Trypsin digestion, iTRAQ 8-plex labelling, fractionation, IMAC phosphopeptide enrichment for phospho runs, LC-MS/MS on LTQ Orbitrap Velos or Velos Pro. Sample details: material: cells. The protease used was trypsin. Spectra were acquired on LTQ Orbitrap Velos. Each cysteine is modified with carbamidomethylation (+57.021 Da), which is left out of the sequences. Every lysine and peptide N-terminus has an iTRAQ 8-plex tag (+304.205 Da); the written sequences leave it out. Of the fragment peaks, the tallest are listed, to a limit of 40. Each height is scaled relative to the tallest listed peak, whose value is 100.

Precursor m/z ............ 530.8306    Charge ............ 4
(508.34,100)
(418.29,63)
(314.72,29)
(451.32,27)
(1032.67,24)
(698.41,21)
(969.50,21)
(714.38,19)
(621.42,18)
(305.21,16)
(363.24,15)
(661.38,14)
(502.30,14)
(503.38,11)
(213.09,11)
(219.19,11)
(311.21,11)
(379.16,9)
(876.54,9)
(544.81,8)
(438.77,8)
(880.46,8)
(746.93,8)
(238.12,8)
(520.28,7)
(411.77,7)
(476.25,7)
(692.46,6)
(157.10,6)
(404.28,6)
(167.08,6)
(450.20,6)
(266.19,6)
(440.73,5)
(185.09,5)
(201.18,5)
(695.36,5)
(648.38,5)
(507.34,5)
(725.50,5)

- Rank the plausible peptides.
  ILPPPPLPDPSAIGK, 0.99

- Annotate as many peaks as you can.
  internal-PS-CO at 157.10 | internal-PS-H2O at 167.08 | internal-PS at 185.09 | internal-PD at 213.09 | tag ion at 305.21 | y(3)++ at 311.21 | b(1) at 418.29 | y(6)++ at 438.77 | y(1) at 451.32 | internal-PPPPL at 502.30 | a(2) at 503.38 | y(2) at 508.34 | internal-PPLPD at 520.28 | y(8)++ at 544.81 | y(3) at 621.42 | y(4) at 692.46 | y(11)++ at 698.41 | y(12)++ at 746.93 | y(6) at 876.54 | b(7) at 1032.67

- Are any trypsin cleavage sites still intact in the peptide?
  No site was missed.

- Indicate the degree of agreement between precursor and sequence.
  Calc. m/z 530.8289, error +3.1 ppm.

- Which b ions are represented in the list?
  b1 and b7.

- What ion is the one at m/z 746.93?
  m/z: 746.93 | Ion: y(12)++ | Description: the last 12 residues (PPPLPDPSAIGK), charge 2+